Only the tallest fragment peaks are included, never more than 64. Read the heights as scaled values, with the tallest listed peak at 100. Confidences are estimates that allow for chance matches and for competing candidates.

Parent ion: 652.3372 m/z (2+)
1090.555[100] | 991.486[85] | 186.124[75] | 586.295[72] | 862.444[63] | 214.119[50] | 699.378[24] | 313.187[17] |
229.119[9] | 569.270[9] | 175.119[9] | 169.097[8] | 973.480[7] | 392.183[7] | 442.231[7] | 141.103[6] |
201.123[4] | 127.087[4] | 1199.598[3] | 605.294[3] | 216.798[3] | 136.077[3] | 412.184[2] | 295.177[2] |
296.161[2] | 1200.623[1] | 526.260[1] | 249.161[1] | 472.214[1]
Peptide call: NVVEYIPNAER, 99%
PTMs: none; Formula: C57H90N16O19; Monoisotopic mass: 1302.6568 Da; Share of listed intensity explained: 95%; Protein: Zinc finger protein 507 (ZNF507, Q8TCN5); Position in protein: 629-639; Taxon: Homo sapiens; Order taken from the database: N1-V2, P7-E10
What each peak is:
m/z 136.077: imm. Y
m/z 175.119: y1
m/z 186.124: a2
m/z 201.123: int(VE-CO)
m/z 214.119: b2
m/z 229.119: int(VE)
m/z 295.177: b3-H2O
m/z 296.161: b3-NH3
m/z 313.187: b3
m/z 392.183: int(VEY)
m/z 412.184: int(PNAE)
m/z 442.231: b4
m/z 472.214: y4-NH3
m/z 569.270: y5-NH3
m/z 586.295: y5
m/z 605.294: b5
m/z 699.378: y6
m/z 862.444: y7
m/z 973.480: y8-H2O
m/z 991.486: y8
m/z 1090.555: y9

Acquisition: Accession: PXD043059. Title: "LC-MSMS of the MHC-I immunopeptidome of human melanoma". Sample origin: Homo sapiens. Sample conditions: extract: MHC class I immunoprecipitated peptides. Prep note: protease digestion skipped. Run on orbitrap.